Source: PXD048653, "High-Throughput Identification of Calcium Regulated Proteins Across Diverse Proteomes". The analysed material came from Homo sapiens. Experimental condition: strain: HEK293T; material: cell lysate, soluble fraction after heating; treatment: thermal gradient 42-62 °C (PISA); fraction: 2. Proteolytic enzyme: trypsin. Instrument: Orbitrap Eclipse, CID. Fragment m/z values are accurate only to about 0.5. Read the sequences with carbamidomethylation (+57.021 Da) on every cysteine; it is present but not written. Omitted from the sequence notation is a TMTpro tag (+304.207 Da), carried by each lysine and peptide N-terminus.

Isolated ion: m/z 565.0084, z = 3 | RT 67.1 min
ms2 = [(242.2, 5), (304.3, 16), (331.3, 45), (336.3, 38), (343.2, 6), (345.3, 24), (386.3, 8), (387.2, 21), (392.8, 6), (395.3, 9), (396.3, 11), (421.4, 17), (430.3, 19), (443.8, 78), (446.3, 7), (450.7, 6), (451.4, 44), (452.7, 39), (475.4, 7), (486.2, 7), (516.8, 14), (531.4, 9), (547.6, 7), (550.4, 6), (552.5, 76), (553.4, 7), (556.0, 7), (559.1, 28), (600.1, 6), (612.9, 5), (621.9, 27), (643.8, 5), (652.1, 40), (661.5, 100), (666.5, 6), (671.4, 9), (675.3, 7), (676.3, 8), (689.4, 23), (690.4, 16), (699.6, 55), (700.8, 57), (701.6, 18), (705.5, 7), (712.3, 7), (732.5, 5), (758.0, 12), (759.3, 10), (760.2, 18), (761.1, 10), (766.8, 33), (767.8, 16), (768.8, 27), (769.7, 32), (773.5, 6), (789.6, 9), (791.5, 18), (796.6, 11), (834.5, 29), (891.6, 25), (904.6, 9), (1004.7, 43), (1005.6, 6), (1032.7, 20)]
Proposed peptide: LSSLEGLHTK
Conf.: 99%
Other possibilities: n/a
PTMs: only the fixed ones
Formula: C63[13C]14H131N15[15N]4O22
Theoretical neutral mass: 1692.0067 Da
Intensity explained: 30%
Cleavages seen: 6 of 9
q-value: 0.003
Protein match: Nischarin (NISCH, Q9Y2I1)
Protein positions: 344-353
Taxon: Homo sapiens
Precursor neutral mass: 1692.003 Da
Order not fixed by the main ion series: L1-L4
Fragment ions: 345.3 y(3)^2 | 421.4 y(5)-18^2 | 430.3 y(5)^2 | 446.3 b(6)^2 | 451.4 y(1) | 552.5 y(2) | 553.4 y(2) iso1 | 559.1 parent-18^3 | 612.9 b(9)-18^2 | 621.9 b(9)^2 | 671.4 y(3)-18 | 689.4 y(3) | 705.5 b(4) | 834.5 b(5) | 891.6 b(6) | 1004.7 b(7) | 1005.6 b(7) iso1